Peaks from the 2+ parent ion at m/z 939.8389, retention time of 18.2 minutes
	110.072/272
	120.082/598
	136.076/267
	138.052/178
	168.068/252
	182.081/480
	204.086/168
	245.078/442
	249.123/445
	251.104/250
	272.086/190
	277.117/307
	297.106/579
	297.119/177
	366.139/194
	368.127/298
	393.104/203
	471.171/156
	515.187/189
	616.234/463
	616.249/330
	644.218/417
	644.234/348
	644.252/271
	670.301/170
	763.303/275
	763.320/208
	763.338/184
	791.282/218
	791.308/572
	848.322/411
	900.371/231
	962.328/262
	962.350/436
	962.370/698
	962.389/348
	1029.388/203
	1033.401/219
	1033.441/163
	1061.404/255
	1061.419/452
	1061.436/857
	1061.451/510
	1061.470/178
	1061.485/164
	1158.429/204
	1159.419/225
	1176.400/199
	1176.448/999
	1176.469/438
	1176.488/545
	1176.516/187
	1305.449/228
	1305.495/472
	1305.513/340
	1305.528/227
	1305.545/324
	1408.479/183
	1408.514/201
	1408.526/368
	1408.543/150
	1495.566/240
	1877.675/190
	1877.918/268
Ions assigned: 182.081 y1 +Y | 297.106 y2 +D | 471.171 y4 +SS | 277.117 b2 +FE | 644.234 b5 +DDH | 791.308 b6 +F | 848.322 b7 +G | 962.370 b8 +N | 1061.436 b9 +V | 1176.469 b10 +D | 1305.495 b11 +E | 1408.514 b12 +C | 1495.566 b13 +S | 1158.429 b10-H2O | 1159.419 b10-NH3 | 644.252 b11-H2O 2+ | 249.123 a2 | 616.234 a5 | 763.303 a6 | 1033.441 a9 | 515.187 internal DDHF | 110.072 immonium H | 120.082 immonium F | 136.076 immonium Y
Peptide call: FEDDHFGNVDECSSDY
Probability: 0.99
Modified residues: none
Calculated mass: 1877.6686 Da
Error: -2.9 ppm
Matched intensity: 45%
Cleavages seen: 12 of 15
Species: Homo sapiens
Observed mass: 1877.663 Da
Stretches of unproven order: F1-E2, D3-H5

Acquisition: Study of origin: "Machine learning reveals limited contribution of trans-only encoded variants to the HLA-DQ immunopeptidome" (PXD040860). Sample species: Homo sapiens. Sample details: run type: fraction series; strain: IHW09090; material: HLA-homozygous B lymphoblastoid cells; medium: RPMI with 15% fetal bovine serum and sodium pyruvate; extract: HLA-DQ-bound peptides (SPVL3 antibody affinity eluate); fraction: RP-HPLC fraction 20. No protease was added before measurement. What were the spectra measured on? TripleTOF 5600.